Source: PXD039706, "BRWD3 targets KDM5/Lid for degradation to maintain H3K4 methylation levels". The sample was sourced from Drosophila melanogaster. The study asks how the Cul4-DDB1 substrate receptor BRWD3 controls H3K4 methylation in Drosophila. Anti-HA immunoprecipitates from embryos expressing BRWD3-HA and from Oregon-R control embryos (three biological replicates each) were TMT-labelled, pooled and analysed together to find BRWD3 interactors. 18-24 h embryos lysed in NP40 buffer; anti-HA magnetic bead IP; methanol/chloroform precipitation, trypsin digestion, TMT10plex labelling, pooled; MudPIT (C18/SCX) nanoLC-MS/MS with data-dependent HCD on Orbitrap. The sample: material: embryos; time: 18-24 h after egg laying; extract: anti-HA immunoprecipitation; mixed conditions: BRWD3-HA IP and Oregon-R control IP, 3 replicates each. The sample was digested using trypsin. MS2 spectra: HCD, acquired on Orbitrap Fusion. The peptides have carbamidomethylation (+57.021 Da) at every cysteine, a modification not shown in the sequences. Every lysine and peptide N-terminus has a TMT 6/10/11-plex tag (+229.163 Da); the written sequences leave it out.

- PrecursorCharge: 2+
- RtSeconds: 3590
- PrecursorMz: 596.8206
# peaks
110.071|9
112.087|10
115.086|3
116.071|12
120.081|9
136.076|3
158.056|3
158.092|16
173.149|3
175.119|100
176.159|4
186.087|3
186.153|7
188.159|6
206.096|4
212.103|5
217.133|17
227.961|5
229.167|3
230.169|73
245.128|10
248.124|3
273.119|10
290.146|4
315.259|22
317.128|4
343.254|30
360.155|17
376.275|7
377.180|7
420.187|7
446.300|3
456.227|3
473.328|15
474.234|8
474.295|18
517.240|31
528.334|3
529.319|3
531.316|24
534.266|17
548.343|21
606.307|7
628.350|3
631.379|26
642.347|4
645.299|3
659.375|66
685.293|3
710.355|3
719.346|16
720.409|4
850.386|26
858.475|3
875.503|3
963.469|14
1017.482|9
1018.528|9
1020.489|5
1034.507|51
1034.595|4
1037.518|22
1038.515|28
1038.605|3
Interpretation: LMGQPFDR
Assignment confidence: 99%
Molecular formula: C50[13C]4H86N13[15N]O14S | Calculated monoisotopic mass: 1191.6273 Da | Bonds covered: 6 of 7 | Protein's organism: Drosophila melanogaster | Observed mass: 1191.627 Da | Residues the ladder does not order: P5-F6
Assignments: 175.119 = y1; 230.169 = whole tag; 659.375 = b4; 517.240 = y4-NH3; 343.254 = b1; 631.379 = a4; 850.386 = y7; 531.316 = b3; 315.259 = a1; 474.295 = b2; 534.266 = y4; 360.155 = PFD internal; 217.133 = PF-CO internal; 158.092 = y1-NH3; 719.346 = y6; 245.128 = PF internal; 273.119 = y2-NH3; 112.087 = imm(R-NH3); 1018.528 = b7; 120.081 = imm(F); 420.187 = y3-NH3; 290.146 = y2; 642.347 = b4-NH3; 317.128 = MGQ internal; 186.087 = GQ internal; 645.299 = y5-NH3; 446.300 = a2